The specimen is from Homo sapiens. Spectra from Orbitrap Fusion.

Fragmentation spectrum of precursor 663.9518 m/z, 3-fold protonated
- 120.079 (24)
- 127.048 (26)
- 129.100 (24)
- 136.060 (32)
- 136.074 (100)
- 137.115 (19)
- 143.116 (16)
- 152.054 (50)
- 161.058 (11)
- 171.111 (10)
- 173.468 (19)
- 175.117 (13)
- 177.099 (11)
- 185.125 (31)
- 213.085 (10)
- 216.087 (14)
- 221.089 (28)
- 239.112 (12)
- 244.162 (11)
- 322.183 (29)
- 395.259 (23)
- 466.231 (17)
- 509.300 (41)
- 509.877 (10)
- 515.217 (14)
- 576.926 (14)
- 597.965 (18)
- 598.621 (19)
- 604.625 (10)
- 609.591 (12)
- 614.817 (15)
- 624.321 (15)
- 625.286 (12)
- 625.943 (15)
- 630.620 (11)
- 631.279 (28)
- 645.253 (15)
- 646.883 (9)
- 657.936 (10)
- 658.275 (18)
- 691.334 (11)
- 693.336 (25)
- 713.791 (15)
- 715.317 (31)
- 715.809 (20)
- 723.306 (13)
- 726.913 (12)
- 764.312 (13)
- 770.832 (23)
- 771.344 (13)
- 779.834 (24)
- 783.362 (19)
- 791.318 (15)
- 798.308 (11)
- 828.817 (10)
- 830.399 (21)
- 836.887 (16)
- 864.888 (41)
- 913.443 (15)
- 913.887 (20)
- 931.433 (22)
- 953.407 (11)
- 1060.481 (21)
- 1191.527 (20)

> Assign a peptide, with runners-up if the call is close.
#1 YGLETHMETHS(+79.97)DNPLR(+10.01): 99%

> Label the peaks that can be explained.
- imm(Y), 136.074
- int GL-28, 143.116
- int GL, 171.111
- y(1), 185.125
- b(2), 221.089
- int TH, 239.112
- y(3), 395.259
- y(8)-98^2+, 466.231
- y(4), 509.300
- y(8)^2+, 515.217
- y(15)^3+, 609.591
- y(5), 624.321
- parent-98^3+, 631.279
- y(10)^2+, 645.253
- parent-18^3+, 657.936
- parent-17^3+, 658.275
- y(6)-98, 693.336
- y(11)^2+, 713.791
- y(12)-98^2+, 715.317
- y(12)-98^2+ isotope, 715.809
- y(12)^2+, 764.312
- y(13)-98^2+, 779.834
- y(6), 791.318
- b(13)^2+, 798.308
- y(13)^2+, 828.817
- y(7)-98, 830.399
- y(15)-98^2+, 864.888
- y(15)^2+, 913.887
- y(8)-98, 931.433
- y(9)-98, 1060.481
- y(10)-98, 1191.527